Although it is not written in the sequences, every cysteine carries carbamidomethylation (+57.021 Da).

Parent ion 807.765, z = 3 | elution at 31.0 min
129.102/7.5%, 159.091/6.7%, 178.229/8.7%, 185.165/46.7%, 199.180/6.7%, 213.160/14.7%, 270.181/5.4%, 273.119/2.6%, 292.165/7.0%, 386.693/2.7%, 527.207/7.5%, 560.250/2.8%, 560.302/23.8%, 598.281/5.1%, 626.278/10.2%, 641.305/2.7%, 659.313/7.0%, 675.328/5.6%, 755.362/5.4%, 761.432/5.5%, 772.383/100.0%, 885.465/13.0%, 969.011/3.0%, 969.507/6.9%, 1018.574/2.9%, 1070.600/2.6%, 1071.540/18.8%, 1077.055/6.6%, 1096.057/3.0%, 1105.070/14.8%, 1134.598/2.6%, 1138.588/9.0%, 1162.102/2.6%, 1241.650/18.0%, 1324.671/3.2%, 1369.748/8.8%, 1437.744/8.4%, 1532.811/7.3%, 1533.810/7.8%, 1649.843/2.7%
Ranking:
* VLGSGAFGTVYKGIWIPDGE(me)NVK - 0.85
* anything else - 0.15
PTMs: methylation on E20
Monoisotopic mass: 2420.2740 Da
Backbone bonds with an ion: 11 of 22
Protein match: Receptor tyrosine-protein kinase erbB-2 (ERBB2, P04626)
Taxon: Homo sapiens
Precursor neutral mass: 2420.273 Da
Order taken from the database: V1-L2, S4-A6, F7-V10, G13-I14, G19-K23
Matched peaks:
mz,ion
129.10,y1-18
159.09,W immonium
185.17,a2
213.16,b2
270.18,b3
273.12,int(GSGA)
292.17,int(YK)
386.69,y7^2+
527.21,int(PDGE(me)N)
560.30,y5
626.28,int(PDGE(me)NV)
675.33,y6
755.36,y7-17
772.38,y7
885.47,y8
969.01,y17^2+
1071.54,y9
1096.06,y21-18^2+
1105.07,y21^2+
1241.65,y11
1369.75,y12
1532.81,y13
1533.81,y13 isotope

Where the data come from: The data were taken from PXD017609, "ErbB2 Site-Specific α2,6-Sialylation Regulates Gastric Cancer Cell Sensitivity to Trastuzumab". Organism of origin: Homo sapiens. Conditions of this sample: material: ErbB2 immunoprecipitate, gel band. The protein sample was treated with trypsin for digestion. Instrument: Orbitrap Fusion; fragmentation: HCD.